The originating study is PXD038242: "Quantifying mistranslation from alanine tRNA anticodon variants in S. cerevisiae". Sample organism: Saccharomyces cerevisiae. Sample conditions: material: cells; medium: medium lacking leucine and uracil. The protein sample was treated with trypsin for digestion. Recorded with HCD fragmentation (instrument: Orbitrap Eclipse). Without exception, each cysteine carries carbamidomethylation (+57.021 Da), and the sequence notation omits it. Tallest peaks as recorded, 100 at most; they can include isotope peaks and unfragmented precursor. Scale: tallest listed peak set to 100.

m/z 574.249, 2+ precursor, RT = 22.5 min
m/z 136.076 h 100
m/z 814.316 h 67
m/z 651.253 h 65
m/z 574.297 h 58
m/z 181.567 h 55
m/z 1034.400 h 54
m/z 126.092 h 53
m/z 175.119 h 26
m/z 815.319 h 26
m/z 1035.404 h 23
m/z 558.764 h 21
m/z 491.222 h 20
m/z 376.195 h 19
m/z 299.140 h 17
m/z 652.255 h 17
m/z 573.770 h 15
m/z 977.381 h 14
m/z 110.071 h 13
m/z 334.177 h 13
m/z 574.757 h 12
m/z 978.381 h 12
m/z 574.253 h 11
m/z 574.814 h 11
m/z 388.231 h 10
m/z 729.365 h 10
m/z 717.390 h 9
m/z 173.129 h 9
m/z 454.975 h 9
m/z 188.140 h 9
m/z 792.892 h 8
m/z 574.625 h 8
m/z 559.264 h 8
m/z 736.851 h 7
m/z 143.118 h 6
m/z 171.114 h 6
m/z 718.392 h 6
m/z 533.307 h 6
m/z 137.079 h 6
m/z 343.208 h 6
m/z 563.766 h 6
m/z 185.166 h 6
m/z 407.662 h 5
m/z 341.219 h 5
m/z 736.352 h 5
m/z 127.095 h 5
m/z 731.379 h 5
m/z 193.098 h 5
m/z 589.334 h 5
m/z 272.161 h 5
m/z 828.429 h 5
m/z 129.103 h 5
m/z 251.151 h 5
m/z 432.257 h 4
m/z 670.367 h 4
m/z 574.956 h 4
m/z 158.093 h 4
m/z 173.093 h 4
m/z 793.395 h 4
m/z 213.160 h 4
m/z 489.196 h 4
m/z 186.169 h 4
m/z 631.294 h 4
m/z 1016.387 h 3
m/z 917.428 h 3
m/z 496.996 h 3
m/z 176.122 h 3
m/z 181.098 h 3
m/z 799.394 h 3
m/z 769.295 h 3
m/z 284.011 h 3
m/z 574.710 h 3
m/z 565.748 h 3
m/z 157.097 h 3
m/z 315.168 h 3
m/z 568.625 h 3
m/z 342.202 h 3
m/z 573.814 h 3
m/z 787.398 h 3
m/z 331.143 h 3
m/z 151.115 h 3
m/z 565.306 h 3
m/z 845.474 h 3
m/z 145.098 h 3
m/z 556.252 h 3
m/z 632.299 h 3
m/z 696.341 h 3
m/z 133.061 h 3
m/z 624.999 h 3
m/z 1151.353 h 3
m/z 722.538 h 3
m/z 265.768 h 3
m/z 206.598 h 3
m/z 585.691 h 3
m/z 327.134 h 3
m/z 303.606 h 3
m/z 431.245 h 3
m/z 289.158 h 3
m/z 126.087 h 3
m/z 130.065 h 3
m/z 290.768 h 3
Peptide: LGYYCDSNR, high, 99%
Chemical formula: C48H70N14O17S | Calculated monoisotopic mass: 1146.4764 Da | Matched intensity: 48% | Protein match: SEH-associated protein 4 (SEA4, P38164) | Position in protein: 331-339 | Protein's organism: Saccharomyces cerevisiae | Precursor neutral mass: 1146.483 Da | Residues the ladder does not order: S7-N8
Matched peaks:
136.076 → imm(Y)
814.316 → y6+
651.253 → y5+
1034.400 → y8+
175.119 → y1+
815.319 → y6+ iso1
1035.404 → y8+ iso1
491.222 → y4+
376.195 → y3+
299.140 → YY-CO internal
652.255 → y5+ iso1
977.381 → y7+
334.177 → b3+
978.381 → y7+ iso1
143.118 → a2+
171.114 → b2+
137.079 → imm(Y) iso1
407.662 → y6++
158.093 → y1-NH3+
489.196 → y7++
1016.387 → y8-H2O+
176.122 → y1+ iso1
327.134 → YY internal